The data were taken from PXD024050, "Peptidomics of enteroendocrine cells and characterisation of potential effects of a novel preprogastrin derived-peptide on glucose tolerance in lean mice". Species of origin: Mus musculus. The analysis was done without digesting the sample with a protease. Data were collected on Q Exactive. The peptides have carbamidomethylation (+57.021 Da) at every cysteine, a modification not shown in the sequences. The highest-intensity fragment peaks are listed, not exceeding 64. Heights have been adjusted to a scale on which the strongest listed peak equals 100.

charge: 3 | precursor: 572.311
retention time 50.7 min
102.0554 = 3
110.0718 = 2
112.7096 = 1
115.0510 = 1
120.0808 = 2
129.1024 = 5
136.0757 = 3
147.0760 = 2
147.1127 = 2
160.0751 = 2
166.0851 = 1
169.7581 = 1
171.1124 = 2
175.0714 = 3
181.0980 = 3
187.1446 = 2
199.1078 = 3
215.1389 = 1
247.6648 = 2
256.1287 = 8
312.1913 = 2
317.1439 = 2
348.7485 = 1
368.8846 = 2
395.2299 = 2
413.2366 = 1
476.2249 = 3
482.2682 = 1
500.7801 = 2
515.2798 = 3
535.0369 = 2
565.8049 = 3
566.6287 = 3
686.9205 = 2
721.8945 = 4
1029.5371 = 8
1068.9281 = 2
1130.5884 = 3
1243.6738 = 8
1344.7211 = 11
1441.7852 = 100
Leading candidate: SSVPTITPECRQVLK
Chance of being right: 0.99
Other contenders: none in contention
Matched intensity: 82%
Bond coverage: 7 of 14
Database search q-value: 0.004
Protein: Secretogranin-1 (Chgb, P16014)
Location: 48-62
Species: Mus musculus
Measured neutral mass: 1713.911 Da
What each peak is:
y_12	1441.7852
y_11	1344.7211
b_3-H2O	256.1287
y_8	1029.5371
y_10	1243.6738
y_1-H2O	129.1024
parent-NH3+++	566.6287
internal PT	199.1078
y_9++	565.8049
y_9	1130.5884
immonium E	102.0554
internal PT-H2O	181.0980
b_2	175.0714
y_8++	515.2798
a_2	147.0760
internal TI-CO	187.1446
internal PTI	312.1913
y_1	147.1127
internal PT-CO	171.1124
internal PTIT	413.2366
internal TI	215.1389